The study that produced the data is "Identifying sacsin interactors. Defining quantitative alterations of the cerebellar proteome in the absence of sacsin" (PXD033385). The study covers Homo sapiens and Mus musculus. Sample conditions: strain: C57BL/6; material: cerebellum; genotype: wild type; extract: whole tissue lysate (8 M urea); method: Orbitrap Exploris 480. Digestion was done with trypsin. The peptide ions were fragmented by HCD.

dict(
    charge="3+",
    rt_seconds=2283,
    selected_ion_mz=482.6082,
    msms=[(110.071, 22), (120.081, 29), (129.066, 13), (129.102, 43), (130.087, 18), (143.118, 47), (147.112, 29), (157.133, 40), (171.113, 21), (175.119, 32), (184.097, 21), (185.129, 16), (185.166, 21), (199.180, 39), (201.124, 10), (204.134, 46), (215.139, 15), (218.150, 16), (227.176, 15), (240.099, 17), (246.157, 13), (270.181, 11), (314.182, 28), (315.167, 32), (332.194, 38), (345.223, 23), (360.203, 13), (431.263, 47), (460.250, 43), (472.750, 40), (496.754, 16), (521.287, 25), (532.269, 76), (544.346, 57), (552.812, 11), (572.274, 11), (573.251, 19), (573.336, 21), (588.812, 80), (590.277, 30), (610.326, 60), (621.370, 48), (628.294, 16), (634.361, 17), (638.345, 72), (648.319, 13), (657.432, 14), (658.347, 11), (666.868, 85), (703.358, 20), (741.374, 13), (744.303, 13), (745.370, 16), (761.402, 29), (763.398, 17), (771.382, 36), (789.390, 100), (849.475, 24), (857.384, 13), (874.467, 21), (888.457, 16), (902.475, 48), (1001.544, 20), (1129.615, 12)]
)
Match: ILDRCSTILVQGK - near certain, 99%
Elemental formula: C62H112N18O19S; Precursor error: -3.0 ppm; Explained intensity: 42%; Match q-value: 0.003; Precursor neutral mass: 1444.803 Da; Order taken from the database: R4-T7
Matched peaks: y1-H2O (129.102); y1-NH3 (130.087); y1 (147.112); a2 (199.180); y2 (204.134); b2 (227.176); y3-H2O (314.182); y3-NH3 (315.167); y3 (332.194); y4 (431.263); y5 (544.346); y10(2+) (552.812); y11(2+) (610.326); y6 (657.432); y12-NH3(2+) (658.347); y12(2+) (666.868); a7 (761.402); b7-H2O (771.382); b7 (789.390); b8 (902.475)